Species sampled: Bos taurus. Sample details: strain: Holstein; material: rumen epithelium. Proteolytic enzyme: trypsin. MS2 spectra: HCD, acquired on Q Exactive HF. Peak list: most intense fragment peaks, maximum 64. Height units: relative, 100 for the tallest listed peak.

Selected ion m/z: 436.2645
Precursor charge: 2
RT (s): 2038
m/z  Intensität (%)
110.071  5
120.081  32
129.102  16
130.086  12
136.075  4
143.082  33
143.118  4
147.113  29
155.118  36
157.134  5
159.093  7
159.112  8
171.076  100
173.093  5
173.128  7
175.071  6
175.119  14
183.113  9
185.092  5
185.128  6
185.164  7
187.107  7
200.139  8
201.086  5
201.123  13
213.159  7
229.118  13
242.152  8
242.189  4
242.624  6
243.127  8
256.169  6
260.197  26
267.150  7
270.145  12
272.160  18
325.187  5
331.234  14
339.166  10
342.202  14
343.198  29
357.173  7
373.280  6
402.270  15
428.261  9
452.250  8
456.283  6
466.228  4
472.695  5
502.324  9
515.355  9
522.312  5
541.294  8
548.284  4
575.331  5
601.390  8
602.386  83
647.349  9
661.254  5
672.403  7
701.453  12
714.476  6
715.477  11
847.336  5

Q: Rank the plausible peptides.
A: DIAGIAALK (high)

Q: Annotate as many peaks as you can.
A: 129.102 = y1-H2O, 130.086 = y1-NH3, 147.113 = y1, 201.123 = a2, 229.118 = b2, 242.152 = int(IAG), 260.197 = y2, 272.160 = a3, 331.234 = y3, 339.166 = b4-H2O, 357.173 = b4, 402.270 = y4, 452.250 = b5-H2O, 515.355 = y5, 541.294 = b6

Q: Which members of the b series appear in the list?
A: b2, b4 and b6.

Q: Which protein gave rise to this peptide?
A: SUMO interacting motifs containing 1 (SIMC1, A0A3Q1LPE6), residues 903 to 911.

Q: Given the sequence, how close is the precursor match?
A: We calculate m/z 436.2660, so the error is -3.5 ppm.

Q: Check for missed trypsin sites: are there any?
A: Count: 0.